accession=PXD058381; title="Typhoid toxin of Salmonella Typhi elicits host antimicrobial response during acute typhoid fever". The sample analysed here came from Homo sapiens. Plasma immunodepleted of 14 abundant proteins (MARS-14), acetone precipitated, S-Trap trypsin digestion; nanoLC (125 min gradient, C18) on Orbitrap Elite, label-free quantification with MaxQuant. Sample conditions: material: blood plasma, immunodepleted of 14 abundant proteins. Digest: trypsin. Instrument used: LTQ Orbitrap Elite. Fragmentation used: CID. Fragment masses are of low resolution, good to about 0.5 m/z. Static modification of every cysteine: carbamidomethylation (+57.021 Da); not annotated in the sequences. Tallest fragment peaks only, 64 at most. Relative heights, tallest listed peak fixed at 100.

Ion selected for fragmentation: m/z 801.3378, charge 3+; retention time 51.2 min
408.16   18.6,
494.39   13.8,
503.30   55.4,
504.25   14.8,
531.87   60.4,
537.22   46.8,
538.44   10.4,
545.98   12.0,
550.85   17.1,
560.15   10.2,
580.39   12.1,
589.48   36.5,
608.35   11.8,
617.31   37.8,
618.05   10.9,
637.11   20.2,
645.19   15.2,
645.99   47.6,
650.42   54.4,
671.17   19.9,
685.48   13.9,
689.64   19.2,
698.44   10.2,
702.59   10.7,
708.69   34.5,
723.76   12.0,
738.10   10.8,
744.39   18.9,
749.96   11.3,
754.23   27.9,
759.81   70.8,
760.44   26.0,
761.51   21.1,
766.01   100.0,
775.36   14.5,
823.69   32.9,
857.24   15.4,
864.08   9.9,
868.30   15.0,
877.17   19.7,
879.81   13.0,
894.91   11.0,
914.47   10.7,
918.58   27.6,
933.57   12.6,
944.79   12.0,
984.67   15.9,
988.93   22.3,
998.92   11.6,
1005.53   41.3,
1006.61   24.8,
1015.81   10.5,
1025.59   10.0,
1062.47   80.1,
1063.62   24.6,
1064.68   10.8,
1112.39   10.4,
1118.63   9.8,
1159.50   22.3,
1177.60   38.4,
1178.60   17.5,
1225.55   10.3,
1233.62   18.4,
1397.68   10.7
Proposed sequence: ATFGCH[+15.9949]DGYSLDGPEEIECTK
Est. probability: 0.65
Neutral mass: 2400.992 Da
Fragment assignments:
408.16   18.6 <y3>,
494.39   13.8 <unknown>,
503.30   55.4 <y8(2+)>,
504.25   14.8 <unknown>,
531.87   60.4 <y9(2+)>,
537.22   46.8 <y4 or b5>,
538.44   10.4 <unknown>,
545.98   12.0 <unknown>,
550.85   17.1 <unknown>,
560.15   10.2 <unknown>,
580.39   12.1 <y10-H2O(2+)>,
589.48   36.5 <y10(2+)>,
608.35   11.8 <unknown>,
617.31   37.8 <unknown>,
618.05   10.9 <unknown>,
637.11   20.2 <unknown>,
645.19   15.2 <unknown>,
645.99   47.6 <y11(2+)>,
650.42   54.4 <y5>,
671.17   19.9 <unknown>,
685.48   13.9 <unknown>,
689.64   19.2 <unknown>,
698.44   10.2 <unknown>,
702.59   10.7 <unknown>,
708.69   34.5 <unknown>,
723.76   12.0 <unknown>,
738.10   10.8 <unknown>,
744.39   18.9 <unknown>,
749.96   11.3 <unknown>,
754.23   27.9 <unknown>,
759.81   70.8 <unknown>,
760.44   26.0 <unknown>,
761.51   21.1 <unknown>,
766.01   100.0 <unknown>,
775.36   14.5 <unknown>,
823.69   32.9 <unknown>,
857.24   15.4 <y15(2+)>,
864.08   9.9 <unknown>,
868.30   15.0 <unknown>,
877.17   19.7 <b16(2+)>,
879.81   13.0 <unknown>,
894.91   11.0 <unknown>,
914.47   10.7 <unknown>,
918.58   27.6 <unknown>,
933.57   12.6 <y16(2+) or b17(2+)>,
944.79   12.0 <unknown>,
984.67   15.9 <unknown>,
988.93   22.3 <b18-H2O(2+)>,
998.92   11.6 <unknown>,
1005.53   41.3 <y8>,
1006.61   24.8 <y8 13C>,
1015.81   10.5 <unknown>,
1025.59   10.0 <unknown>,
1062.47   80.1 <y9>,
1063.62   24.6 <y9 13C>,
1064.68   10.8 <unknown>,
1112.39   10.4 <b10>,
1118.63   9.8 <unknown>,
1159.50   22.3 <y10-H2O>,
1177.60   38.4 <y10>,
1178.60   17.5 <y10 13C>,
1225.55   10.3 <b11>,
1233.62   18.4 <unknown>,
1397.68   10.7 <b13>